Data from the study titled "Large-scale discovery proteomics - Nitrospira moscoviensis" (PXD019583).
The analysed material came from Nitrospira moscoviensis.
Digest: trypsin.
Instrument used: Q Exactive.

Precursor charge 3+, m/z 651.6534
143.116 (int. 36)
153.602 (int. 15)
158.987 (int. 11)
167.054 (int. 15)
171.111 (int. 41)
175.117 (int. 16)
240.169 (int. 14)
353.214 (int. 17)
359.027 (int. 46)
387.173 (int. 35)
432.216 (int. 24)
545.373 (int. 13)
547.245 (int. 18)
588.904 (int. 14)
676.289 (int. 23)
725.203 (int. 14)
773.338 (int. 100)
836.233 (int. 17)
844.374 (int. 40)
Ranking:
- AVVTVADEGPGIAPEDQER, probability 0.90
Modifications: none | Elemental formula: C82H133N23O32 | Backbone bonds with an ion: 7 of 18 | Observed mass: 1951.938 Da | Order not shown by the fragments: A1-V2, V3-I12, Q17-E18
Fragment matches:
ion	m/z
y1+	175.12
y3+	432.22
y4+	547.25
y5+	676.29
y6+	773.34
y6++	387.17
y7+	844.37
b2+	171.11
b4-H2O+	353.21
a2+	143.12